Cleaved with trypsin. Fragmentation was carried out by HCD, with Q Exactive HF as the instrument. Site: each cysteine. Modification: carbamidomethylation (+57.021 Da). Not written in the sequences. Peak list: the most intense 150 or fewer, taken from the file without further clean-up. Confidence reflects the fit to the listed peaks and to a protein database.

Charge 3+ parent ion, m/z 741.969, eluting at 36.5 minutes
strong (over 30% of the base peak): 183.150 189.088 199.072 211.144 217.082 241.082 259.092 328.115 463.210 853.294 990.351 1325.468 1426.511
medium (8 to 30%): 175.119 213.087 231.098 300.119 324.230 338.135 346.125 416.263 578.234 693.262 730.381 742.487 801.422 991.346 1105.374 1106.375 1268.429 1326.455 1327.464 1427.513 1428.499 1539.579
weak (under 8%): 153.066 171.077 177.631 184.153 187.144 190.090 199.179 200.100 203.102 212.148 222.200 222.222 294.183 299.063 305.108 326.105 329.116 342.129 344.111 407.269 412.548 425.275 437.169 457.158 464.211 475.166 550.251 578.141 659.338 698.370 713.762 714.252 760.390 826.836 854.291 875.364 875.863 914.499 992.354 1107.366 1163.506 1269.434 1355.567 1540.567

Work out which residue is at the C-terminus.
R = arginine.

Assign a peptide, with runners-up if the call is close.
DTEEPLLTGYDHCDDCQR [confident]

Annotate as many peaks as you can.
199.07 → b2-H2O
183.15 → int(PL-CO)
211.14 → int(PL)
328.12 → b3-H2O
189.09 → a2
1426.51 → y11
463.21 → y3
990.35 → y7
259.09 → int(EE)
217.08 → b2
853.29 → y6
1325.47 → y10
241.08 → int(EE-H2O)
578.23 → y4
1105.37 → y8
324.23 → int(PLL)
175.12 → y1
1427.51 → y11 iso1
346.13 → b3
1539.58 → y12
213.09 → int(TE-H2O)
693.26 → y5
231.10 → int(TE)
1268.43 → y9
1106.38 → y8 iso1
338.14 → y5-H2O++
875.36 → y14++
1269.43 → y9 iso1
212.15 → int(PL) iso1
875.86 → y14++ iso1
475.17 → b4
464.21 → y3 iso1
854.29 → y6 iso1
203.10 → int(TE-CO)
425.28 → int(PLLT)
457.16 → b4-H2O
713.76 → y11++
184.15 → int(PL-CO) iso1
190.09 → a2 iso1
826.84 → y13++
329.12 → b3-H2O iso1
437.17 → int(TGYD)

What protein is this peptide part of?
CENP-V/GFA domain-containing protein (SMACR_06573, A0A8S8ZSD7), residues 18 to 35.

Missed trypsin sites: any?
The peptide contains none.